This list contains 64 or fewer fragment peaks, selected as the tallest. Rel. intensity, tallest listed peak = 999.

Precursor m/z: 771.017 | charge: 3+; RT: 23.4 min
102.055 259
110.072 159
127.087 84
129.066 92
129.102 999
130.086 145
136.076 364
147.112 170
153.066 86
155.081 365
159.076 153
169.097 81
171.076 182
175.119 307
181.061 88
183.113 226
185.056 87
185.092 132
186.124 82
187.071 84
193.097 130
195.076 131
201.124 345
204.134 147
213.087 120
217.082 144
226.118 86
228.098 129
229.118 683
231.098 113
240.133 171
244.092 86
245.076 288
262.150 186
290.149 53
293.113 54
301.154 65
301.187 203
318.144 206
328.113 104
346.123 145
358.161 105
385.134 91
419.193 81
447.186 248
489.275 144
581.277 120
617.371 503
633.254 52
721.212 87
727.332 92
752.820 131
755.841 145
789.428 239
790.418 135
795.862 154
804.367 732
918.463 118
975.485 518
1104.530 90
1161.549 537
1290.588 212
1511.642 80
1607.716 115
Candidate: IDETGSTPGYEGEGEGDKNISR (99%)
Chemical formula: C94H147N27O41 | Monoisotopic mass: 2310.0248 Da | Intensity explained: 67% | Backbone bonds with an ion: 15 of 21 | Protein match: Neuropilin-1 (NRP1, O14786) | Neutral mass: 2310.029 Da
Annotation: 175.119 -> y1, 262.150 -> y2, 489.275 -> y4, 617.371 -> y5, 789.428 -> y7, 918.463 -> y8, 975.485 -> y9, 1104.530 -> y10, 1161.549 -> y11, 581.277 -> y11^2+, 1290.588 -> y12, 727.332 -> y13^2+, 755.841 -> y14^2+, 1607.716 -> y15, 804.367 -> y15^2+, 229.118 -> b2, 358.161 -> b3, 795.862 -> y15-17^2+, 201.124 -> a2, 127.087 -> int(PG-28), 155.081 -> int(PG), 159.076 -> int(TG), 187.071 -> int(EG), 213.087 -> int(ET-18), 217.082 -> int(DE-28), 231.098 -> int(ET), 244.092 -> int(GEG), 245.076 -> int(DE), 293.113 -> int(YE), 318.144 -> int(PGY), 328.113 -> int(DET-18), 346.123 -> int(DET), 419.193 -> int(TPGY), 447.186 -> int(PGYE), 633.254 -> int(PGYEGE), 102.055 -> imm E, 136.076 -> imm Y

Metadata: Sample species: Homo sapiens. Experimental condition: strain: HUVEC (primary human umbilical vein endothelial cells); material: endothelial cells; treatment: interleukin 1-beta; extract: cytoplasmic fraction; method: Q Exactive, data-dependent acquisition, label-free. The proteins underwent trypsin digestion. Fragmented using HCD.